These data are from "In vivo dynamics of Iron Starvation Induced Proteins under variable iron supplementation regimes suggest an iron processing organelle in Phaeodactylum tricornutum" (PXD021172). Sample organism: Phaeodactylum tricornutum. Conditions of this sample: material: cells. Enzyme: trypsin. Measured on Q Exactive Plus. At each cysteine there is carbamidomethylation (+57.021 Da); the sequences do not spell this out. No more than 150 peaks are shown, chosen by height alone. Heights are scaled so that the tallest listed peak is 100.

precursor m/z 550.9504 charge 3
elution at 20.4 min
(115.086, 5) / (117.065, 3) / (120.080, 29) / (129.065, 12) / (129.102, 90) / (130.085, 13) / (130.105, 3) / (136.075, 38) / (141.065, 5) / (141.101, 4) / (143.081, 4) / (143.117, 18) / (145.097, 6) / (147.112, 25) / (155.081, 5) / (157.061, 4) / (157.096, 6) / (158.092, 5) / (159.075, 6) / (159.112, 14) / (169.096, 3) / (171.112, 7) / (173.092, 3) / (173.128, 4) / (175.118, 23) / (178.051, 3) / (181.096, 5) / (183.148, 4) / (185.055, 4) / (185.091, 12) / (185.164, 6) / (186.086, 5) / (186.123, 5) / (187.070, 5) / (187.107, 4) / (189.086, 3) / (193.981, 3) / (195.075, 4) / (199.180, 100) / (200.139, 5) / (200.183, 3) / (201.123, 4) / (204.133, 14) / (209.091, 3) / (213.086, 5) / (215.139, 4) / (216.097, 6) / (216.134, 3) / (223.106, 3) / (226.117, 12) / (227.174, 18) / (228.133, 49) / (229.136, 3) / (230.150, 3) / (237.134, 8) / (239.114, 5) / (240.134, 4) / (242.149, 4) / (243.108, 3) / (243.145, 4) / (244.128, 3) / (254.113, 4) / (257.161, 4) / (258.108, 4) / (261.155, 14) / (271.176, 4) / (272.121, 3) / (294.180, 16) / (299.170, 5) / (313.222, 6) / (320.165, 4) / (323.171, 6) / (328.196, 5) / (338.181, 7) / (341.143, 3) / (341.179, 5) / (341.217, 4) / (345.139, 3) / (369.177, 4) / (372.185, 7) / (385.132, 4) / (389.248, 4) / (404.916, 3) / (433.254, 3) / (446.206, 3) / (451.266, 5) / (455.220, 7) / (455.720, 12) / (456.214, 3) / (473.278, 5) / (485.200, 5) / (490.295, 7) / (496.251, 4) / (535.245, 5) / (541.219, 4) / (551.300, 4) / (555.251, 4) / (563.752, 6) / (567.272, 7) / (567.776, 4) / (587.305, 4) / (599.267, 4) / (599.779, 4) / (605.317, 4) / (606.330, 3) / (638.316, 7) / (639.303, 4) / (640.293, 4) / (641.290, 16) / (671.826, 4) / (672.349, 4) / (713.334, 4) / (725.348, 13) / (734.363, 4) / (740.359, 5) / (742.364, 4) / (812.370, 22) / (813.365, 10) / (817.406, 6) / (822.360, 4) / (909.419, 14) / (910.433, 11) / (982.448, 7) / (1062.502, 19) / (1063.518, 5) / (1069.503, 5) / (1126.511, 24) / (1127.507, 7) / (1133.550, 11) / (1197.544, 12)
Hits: {"IIGGIAGSTM[+15.9949]EDTKNK": "99%"}
Calculated mass: 1649.8294 Da
Error: -0.0 ppm
Bonds covered: 12 of 15
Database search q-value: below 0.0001
Protein: ATP-dependent zinc metalloprotease FtsH (ftsH, A0A6B9XNC3)
Location: 420-435
Measured neutral mass: 1649.829 Da
Order taken from the database: T9-M10
Fragment annotation:
147.112,y1
261.155,y2
389.248,y3
490.295,y4
605.317,y5
734.363,y6
982.448,y8
535.245,y9 2+
1126.511,y10
563.752,y10 2+
1197.544,y11
599.267,y11 2+
227.174,b2
341.217,b4
129.102,y1-H2O
130.085,y1-NH3
243.145,y2-H2O
244.128,y2-NH3
237.134,y4-NH3 2+
587.305,y5-H2O
817.406,y7-CH4SO
1062.502,y10-CH4SO
567.272,y11-CH4SO 2+
199.180,a2
313.222,a4
216.097,AGS internal
228.133,IGG internal
242.149,GIA internal
299.170,GGIA internal
130.105,y1-H2O M+1
200.183,a2 M+1
229.136,IGG internal M+1
567.776,y11-CH4SO 2+ M+1
1127.507,y10 M+1